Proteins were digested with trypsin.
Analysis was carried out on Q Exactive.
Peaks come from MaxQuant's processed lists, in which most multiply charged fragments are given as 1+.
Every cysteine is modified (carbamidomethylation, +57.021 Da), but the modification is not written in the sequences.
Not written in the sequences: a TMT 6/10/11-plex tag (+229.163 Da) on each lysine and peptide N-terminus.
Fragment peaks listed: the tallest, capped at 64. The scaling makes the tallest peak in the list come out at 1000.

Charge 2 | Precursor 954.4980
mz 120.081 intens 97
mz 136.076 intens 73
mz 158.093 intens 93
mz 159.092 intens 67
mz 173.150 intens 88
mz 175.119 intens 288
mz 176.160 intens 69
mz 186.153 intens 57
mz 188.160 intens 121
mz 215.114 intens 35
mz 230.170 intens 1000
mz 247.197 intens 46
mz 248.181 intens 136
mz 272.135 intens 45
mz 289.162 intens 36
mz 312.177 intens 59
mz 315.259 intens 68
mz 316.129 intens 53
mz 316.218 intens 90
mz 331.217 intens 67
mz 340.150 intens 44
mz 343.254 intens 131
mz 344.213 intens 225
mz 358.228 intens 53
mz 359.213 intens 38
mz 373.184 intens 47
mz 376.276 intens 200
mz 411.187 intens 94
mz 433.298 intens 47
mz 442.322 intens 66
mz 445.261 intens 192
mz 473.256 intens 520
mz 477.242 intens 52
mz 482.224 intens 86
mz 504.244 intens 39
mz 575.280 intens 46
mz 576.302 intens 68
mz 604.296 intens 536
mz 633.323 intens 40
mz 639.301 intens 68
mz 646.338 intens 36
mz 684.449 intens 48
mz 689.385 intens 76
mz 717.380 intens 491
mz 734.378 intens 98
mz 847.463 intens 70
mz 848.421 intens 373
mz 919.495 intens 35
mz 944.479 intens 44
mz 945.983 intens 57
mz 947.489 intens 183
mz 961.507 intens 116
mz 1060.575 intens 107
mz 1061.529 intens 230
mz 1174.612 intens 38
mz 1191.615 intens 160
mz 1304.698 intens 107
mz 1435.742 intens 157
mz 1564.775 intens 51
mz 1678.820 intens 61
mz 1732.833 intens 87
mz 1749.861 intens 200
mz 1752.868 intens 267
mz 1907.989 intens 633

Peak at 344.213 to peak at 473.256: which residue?
Spacing 129.043 -> glutamate (E), residue mass 129.043.

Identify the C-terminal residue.
Arginine, i.e. R.

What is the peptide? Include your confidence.
NEMLMVNIGSLSTGGR, probability 0.99

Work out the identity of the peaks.
158.093 = y1-17, 175.119 = y1, 215.114 = y2-17, 230.170 = whole tag, 272.135 = y3-17, 289.162 = y3, 316.218 = a1, 344.213 = b1, 373.184 = y4-17, 445.261 = a2, 473.256 = b2, 477.242 = y5, 576.302 = a3, 604.296 = b3, 689.385 = a4, 717.380 = b4, 734.378 = y8, 847.463 = y9, 848.421 = b5, 919.495 = a6, 944.479 = y10-17, 945.983 = precursor-17^2, 947.489 = b6, 961.507 = y10, 1060.575 = y11, 1061.529 = b7, 1174.612 = b8, 1191.615 = y12, 1304.698 = y13, 1435.742 = y14, 1564.775 = y15, 1907.989 = precursor

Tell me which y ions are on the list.
y1, y3, y5, y8, y9, y10, y11, y12, y13, y14 and y15.

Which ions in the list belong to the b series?
b1, b2, b3, b4, b5, b6, b7 and b8.

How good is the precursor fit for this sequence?
The calculated m/z equals 954.4977; accordingly, the error equals +0.4 ppm.

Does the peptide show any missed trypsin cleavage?
No.